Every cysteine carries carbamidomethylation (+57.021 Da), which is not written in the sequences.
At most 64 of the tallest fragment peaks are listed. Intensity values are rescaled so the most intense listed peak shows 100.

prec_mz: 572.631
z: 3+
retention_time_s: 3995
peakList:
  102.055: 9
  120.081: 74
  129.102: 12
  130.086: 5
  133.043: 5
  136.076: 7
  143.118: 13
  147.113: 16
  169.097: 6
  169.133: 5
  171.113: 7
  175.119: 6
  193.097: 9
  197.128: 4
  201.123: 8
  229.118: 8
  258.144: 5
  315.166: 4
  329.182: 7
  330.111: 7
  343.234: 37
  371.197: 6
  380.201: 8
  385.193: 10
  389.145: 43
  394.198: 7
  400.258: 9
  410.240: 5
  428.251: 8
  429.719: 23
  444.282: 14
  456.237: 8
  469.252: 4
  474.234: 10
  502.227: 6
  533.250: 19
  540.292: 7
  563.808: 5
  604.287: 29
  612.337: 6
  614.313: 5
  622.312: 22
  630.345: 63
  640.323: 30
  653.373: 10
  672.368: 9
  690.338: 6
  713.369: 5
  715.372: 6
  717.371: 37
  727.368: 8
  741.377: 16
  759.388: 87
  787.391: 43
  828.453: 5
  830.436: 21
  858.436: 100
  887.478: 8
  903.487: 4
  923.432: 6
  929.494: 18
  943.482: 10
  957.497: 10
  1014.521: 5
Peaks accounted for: b8+ at 858.436; y7+ at 759.388; imm. F at 120.081; y6+ at 630.345; b7+ at 787.391; y3+ at 343.234; b6+ at 640.323; b8++ at 429.719; b6-H2O+ at 622.312; a8+ at 830.436; y9+ at 929.494; y1+ at 147.113; y7-H2O+ at 741.377; y4+ at 444.282; int AV-CO at 143.118; y1-H2O+ at 129.102; b9+ at 957.497; b7-H2O++ at 385.193; imm. E at 102.055; int VE-CO at 201.123; int VE at 229.118; y7++ at 380.201; b4+ at 456.237; int AV at 171.113; b7++ at 394.198; int PA at 169.097; y6-H2O+ at 612.337; y1-NH3+ at 130.086; int PV-CO at 169.133; int PV at 197.128
Candidates: {"MRPAPSFAVEGETPVK": 0.99}
Mods: none; Chemical formula: C76H122N20O23S; Monoisotopic mass: 1714.8712 Da; Bonds covered: 9 of 15; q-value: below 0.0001; Measured neutral mass: 1714.871 Da; Order taken from the database: M1-A4, P5-S6, G11-E12, P14-V15
Likely also present: IRTGETGIDAI (2+, m/z 573.31): b7+ at 715.372; b8+ at 828.453; b9+ at 943.482; b10+ at 1014.521

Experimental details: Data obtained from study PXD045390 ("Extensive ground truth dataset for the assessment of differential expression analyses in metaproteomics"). Digestion of the proteins employed trypsin. Note that the data were acquired on Orbitrap Exploris 480 with HCD fragmentation.